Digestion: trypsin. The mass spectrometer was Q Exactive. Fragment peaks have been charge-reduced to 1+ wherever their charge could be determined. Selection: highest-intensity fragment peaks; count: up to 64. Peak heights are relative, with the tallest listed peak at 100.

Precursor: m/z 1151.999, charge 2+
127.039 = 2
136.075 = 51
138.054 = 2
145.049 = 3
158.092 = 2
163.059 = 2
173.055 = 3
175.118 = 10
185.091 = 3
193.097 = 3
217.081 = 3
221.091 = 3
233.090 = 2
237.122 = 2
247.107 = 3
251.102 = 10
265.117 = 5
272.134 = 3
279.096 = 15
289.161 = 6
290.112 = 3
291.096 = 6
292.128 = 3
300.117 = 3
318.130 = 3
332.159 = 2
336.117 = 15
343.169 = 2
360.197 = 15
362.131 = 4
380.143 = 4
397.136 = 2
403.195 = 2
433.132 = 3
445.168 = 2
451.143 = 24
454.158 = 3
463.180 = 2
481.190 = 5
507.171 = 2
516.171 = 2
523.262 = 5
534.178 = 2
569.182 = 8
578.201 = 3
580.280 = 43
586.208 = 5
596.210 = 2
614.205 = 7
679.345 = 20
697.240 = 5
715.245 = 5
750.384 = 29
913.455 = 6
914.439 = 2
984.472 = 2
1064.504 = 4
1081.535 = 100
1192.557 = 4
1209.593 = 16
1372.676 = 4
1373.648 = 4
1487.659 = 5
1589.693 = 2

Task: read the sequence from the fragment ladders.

The precursor, m/z 1151.999 with charge state 2+, has neutral mass 2301.983 Da.

y ladder from the C-terminus, baseline water + proton = 19.018:
y1 175.118: +156.100 = R
y2 289.161: +114.043 = N
y3 360.197: +71.036 = A
y4 523.262: +163.065 = Y
y5 580.280: +57.018 = G
y6 679.345: +99.065 = V
y7 750.384: +71.039 = A
y8 913.455: +163.071 = Y
y10 1081.535: +168.080 = a gap that may be A + P (this step gives no order)
y11 1209.593: +128.058 = Q
MH+ minus the last y ion: 1093.40 = a stretch of undetermined residues

b-ion series, N-terminus onward, starting at 1.007 (a proton):
b2 173.055: +172.048 = a gap that may be D + G (this step gives no order)
b3 336.117: +163.062 = Y
b4 451.143: +115.026 = D
b5 614.205: +163.062 = Y
b6 715.245: +101.040 = T

Between the cleavages of b 715.245 and y 1209.593, by the precursor mass: 379.16 = a stretch of undetermined residues

Combined: (172.048 Da)YDYT(379.16 Da)Q(168.080 Da)YAVGYANR. These steps give only the mass of each gap.

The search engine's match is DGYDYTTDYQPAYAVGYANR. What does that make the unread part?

- DG: calculated 172.048, observed 172.048
- TDY: calculated 379.138, observed 379.16
- PA: calculated 168.090, observed 168.080
Total: 2301.981 Da calculated, 2301.983 Da from the precursor.

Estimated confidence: 99%
Assigned peaks: {"1081.535": "y10", "136.075": "imm(Y)", "580.280": "y5", "750.384": "y7", "451.143": "b4", "679.345": "y6", "1209.593": "y11", "360.197": "y3", "336.117": "b3", "279.096": "int. YD", "251.102": "int. YD-28", "175.118": "y1", "614.205": "b5", "913.455": "y8", "289.161": "y2", "715.245": "b6", "523.262": "y4", "481.190": "int. DYTT", "697.240": "b6-18", "586.208": "a5", "265.117": "int. YT", "1064.504": "y10-17", "1192.557": "y11-17", "362.131": "int. DYT-18", "380.143": "int. DYT", "173.055": "b2", "318.130": "int. TTD", "272.134": "y2-17", "221.091": "int. GY", "433.132": "b4-18", "300.117": "int. TTD-18", "193.097": "int. GY-28", "217.081": "int. TD", "292.128": "int. YQ", "247.107": "int. YT-18", "403.195": "int. PAYA", "332.159": "int. PAY", "158.092": "y1-17", "343.169": "y3-17", "237.122": "int. YT-28"}